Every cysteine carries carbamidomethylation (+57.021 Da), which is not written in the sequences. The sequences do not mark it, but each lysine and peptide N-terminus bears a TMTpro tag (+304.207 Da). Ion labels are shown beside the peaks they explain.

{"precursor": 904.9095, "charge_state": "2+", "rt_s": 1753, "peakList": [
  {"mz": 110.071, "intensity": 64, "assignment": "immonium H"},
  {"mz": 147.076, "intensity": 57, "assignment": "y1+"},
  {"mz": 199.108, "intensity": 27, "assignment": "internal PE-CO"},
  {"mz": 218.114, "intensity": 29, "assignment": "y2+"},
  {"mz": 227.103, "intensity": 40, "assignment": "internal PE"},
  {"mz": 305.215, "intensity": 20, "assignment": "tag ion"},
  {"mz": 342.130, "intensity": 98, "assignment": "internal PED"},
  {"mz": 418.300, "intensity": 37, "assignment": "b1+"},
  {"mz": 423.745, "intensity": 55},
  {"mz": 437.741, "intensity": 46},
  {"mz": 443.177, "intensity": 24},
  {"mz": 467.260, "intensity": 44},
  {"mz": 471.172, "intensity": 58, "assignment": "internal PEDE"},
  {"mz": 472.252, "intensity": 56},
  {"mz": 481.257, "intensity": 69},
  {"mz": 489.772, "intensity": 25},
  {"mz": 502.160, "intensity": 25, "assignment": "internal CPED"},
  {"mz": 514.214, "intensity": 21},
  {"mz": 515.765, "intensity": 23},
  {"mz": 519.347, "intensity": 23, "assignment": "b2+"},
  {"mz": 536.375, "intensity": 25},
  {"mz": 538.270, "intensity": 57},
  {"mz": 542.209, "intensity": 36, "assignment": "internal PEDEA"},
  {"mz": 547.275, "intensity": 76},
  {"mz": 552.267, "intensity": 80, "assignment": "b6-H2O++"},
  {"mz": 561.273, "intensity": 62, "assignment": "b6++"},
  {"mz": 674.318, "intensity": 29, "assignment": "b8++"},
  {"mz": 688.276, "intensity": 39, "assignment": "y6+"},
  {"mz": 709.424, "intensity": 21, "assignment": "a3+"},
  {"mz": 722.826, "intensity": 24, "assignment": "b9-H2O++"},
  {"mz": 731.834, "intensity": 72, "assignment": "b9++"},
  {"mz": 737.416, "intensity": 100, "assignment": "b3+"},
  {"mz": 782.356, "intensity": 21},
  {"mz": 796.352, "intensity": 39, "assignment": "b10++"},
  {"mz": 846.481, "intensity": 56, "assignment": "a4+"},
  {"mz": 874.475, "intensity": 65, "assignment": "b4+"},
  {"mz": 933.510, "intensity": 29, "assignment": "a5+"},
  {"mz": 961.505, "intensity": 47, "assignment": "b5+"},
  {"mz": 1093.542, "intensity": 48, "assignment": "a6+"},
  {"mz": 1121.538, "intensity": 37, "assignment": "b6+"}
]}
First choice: LTW(+31.99)HSCPEDEAQ (confidence 90%)
Modified residues: dioxidation on W3 | Molecular formula: C70[13C]7H114N18[15N]2O28S | Theoretical neutral mass: 1807.8008 Da | Precursor mass error: +2.0 ppm | Bonds covered: 10 of 11 | Species: Homo sapiens | Neutral mass: 1807.804 Da | Order taken from the database: P7-E8

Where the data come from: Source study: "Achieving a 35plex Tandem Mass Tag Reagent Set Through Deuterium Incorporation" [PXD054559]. The specimen is from Homo sapiens. The digesting enzyme was trypsin. Ions fragmented via HCD.